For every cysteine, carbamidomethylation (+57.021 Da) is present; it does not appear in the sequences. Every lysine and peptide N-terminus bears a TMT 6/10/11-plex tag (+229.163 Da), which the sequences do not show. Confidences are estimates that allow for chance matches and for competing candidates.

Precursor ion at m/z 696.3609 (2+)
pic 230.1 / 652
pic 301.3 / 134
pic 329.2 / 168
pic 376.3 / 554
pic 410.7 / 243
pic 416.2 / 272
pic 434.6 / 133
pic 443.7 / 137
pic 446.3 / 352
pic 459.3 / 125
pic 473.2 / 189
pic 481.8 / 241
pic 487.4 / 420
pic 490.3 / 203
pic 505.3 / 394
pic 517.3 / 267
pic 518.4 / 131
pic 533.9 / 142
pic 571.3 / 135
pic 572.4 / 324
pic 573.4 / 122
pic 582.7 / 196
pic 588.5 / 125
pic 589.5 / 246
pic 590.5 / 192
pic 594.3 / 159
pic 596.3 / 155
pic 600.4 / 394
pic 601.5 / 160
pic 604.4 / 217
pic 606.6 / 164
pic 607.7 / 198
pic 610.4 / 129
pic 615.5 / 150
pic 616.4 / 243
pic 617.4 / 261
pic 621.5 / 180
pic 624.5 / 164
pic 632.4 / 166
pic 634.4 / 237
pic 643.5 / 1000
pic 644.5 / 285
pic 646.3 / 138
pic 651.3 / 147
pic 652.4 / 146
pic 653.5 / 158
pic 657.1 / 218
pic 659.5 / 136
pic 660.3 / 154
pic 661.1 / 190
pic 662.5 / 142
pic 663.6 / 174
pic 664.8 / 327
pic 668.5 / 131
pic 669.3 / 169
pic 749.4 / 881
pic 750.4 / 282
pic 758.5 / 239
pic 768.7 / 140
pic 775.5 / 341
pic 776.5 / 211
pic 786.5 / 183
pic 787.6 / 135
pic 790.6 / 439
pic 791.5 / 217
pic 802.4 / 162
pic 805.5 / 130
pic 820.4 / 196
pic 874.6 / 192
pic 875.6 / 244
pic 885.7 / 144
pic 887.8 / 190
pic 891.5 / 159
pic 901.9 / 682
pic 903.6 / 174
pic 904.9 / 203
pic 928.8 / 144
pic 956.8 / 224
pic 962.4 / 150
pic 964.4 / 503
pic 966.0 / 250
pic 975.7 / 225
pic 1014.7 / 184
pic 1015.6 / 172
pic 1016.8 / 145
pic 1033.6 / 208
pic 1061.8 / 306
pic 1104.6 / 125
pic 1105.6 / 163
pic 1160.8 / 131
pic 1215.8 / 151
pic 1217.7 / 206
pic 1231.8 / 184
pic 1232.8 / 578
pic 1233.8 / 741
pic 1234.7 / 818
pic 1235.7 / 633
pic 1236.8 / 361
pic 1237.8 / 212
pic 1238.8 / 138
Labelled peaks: 643.5 = y7; 749.4 = b5; 487.4 = b3-18; 505.3 = b3; 572.4 = y6; 644.5 = y7 iso1; 750.4 = b5 iso1; 616.4 = b4-18; 758.5 = y8; 634.4 = b4; 1033.6 = b9; 1217.7 = b11; 820.4 = b6; 1105.6 = y11; 802.4 = b6-18; 891.5 = b7; 962.4 = b8; 1104.6 = b10; 573.4 = y6 iso1
Rank 1: GSMEDAAAAALR
Probability: 99%
Lower-ranked matches: none in contention
Molecular formula: C54[13C]4H99N16[15N]O20S; Calculated monoisotopic mass: 1390.7078 Da; Matched intensity: 23%; Backbone bonds with an ion: 10 of 11; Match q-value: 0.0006; Measured neutral mass: 1390.707 Da

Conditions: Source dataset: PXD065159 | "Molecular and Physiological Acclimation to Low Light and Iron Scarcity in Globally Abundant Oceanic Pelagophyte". This sample is of Pelagomonas calceolata origin. Proteolysis was carried out with trypsin. Fragmentation by CID; spectra measured on LTQ Orbitrap Velos. Low-resolution MS/MS; allow 0.5 m/z on fragment masses.